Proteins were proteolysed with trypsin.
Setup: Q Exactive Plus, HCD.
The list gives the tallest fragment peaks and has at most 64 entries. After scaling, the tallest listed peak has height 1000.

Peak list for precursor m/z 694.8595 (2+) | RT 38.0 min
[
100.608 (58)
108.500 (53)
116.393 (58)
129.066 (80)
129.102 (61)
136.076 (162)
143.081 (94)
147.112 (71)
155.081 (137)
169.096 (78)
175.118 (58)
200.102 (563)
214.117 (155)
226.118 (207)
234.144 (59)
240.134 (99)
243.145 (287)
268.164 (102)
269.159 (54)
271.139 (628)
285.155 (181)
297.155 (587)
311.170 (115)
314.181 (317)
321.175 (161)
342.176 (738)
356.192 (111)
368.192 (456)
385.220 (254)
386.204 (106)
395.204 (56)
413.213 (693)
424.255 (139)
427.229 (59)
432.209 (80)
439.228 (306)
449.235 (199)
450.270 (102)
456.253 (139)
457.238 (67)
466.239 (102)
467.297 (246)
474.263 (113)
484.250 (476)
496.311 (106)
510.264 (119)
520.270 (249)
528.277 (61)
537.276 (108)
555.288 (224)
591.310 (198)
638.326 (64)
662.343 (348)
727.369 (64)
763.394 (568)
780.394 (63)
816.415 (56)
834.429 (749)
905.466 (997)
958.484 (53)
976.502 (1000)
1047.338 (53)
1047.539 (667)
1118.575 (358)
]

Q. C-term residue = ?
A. Lysine [K].

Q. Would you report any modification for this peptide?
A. Nope.

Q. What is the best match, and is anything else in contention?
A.
#1 AGAAAAAAATAAAQSSK | 99%

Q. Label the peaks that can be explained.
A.
129.07,b_2+
129.10,y_1-H2O+
143.08,internal-AA
147.11,y_1+
200.10,b_3+
214.12,internal-AAA
234.14,y_2+
243.15,a_4+
271.14,b_4+
285.16,internal-AAAA
314.18,a_5+
321.18,y_3+
342.18,b_5+
385.22,a_6+
395.20,b_6-H2O+
413.21,b_6+
432.21,y_4-NH3+
449.24,y_4+
456.25,a_7+
466.24,b_7-H2O+
484.25,b_7+
520.27,y_5+
537.28,b_8-H2O+
555.29,b_8+
591.31,y_6+
662.34,y_7+
727.37,b_10+
763.39,y_8+
780.39,b_11-H2O+
816.42,y_9-H2O+
834.43,y_9+
905.47,y_10+
958.48,y_11-H2O+
976.50,y_11+
1047.54,y_12+
1118.58,y_13+